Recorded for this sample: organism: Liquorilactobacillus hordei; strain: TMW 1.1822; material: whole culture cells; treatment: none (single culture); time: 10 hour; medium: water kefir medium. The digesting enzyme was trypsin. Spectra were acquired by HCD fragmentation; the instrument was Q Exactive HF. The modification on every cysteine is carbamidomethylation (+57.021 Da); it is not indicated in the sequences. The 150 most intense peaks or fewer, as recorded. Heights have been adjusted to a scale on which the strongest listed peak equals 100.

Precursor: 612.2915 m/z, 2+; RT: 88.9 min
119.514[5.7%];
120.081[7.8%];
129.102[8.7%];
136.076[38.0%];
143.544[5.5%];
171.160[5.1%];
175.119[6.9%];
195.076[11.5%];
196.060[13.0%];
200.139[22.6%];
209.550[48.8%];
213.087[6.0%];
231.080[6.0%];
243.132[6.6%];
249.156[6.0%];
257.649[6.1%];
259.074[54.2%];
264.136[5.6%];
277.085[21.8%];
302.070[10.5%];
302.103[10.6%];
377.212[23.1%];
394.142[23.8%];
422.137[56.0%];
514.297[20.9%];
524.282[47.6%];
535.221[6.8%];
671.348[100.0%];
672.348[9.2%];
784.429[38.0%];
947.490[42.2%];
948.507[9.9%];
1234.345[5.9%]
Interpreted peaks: y1 +R 175.12, y3 +TT 377.21, y4 +F 524.28, y5 +F 671.35, y6 +L 784.43, y7 +Y 947.49, b2 +EM[Oxidation] 277.09, b2-CH4SO 213.09, b2-H2O 259.07, b3-H2O 422.14, b4-H2O 535.22, Imm-F 120.08, Imm-Y 136.08, y5+i 672.35
Best hit: EM[Oxidation]YLFFTTR (confident)
Modified residues: oxidation on M2 | Elemental formula: C57H82N12O16S | Theoretical neutral mass: 1222.5692 Da | Backbone bonds with an ion: 6 of 8 | Protein's organism: Liquorilactobacillus hordei | Measured neutral mass: 1222.568 Da